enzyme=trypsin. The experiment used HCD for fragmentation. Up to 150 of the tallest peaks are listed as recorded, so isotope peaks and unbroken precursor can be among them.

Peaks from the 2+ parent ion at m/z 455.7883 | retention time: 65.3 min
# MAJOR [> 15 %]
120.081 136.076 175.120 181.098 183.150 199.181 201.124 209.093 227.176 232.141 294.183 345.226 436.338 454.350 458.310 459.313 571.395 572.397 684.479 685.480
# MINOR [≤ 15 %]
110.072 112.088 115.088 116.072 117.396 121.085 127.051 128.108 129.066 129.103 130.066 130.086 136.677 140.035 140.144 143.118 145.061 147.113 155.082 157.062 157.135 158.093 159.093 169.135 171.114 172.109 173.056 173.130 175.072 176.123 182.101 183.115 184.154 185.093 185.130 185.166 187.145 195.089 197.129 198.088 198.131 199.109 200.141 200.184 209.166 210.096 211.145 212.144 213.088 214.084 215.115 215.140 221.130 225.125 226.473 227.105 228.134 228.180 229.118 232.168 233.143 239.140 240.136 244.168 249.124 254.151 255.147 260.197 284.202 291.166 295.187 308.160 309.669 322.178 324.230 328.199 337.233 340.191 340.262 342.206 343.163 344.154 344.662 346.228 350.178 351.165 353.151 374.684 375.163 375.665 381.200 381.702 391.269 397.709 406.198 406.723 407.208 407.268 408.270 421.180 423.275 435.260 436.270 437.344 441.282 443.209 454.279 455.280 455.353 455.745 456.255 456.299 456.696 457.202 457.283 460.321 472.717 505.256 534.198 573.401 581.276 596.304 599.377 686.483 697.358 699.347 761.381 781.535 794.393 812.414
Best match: EPILLLGR
Est. probability: 0.99
Modified residues: none; Mass error: -3.0 ppm; Cleavages seen: 7 of 7; Measured neutral mass: 909.562 Da
Peaks accounted for: 458.310: y4, 571.395: y5, 345.226: y3, 684.479: y6, 209.093: b2-H2O, 232.141: y2, 175.120: y1, 199.181: int. IL-CO, 572.397: y5 iso1, 459.313: y4 iso1, 227.176: int. IL, 183.150: int. PI-CO, 685.480: y6 iso1, 215.115: y2-NH3, 328.199: y3-NH3, 435.260: b4-H2O, 158.093: y1-NH3, 199.109: a2, 346.228: y3 iso1, 322.178: b3-H2O, 211.145: int. PI, 227.105: b2, 112.088: imm R-NH3, 340.262: int. ILL, 171.114: int. LG, 573.401: y5 iso2, 340.191: b3, 210.096: b2-H2O iso1, 391.269: y7^2, 200.184: int. IL-CO iso1, 143.118: int. LG-CO, 441.282: y4-NH3, 233.143: y2 iso1, 686.483: y6 iso2, 228.180: int. IL iso1, 781.535: y7, 460.321: y4 iso2, 324.230: int. PIL, 176.123: y1 iso1, 184.154: int. PI-CO iso1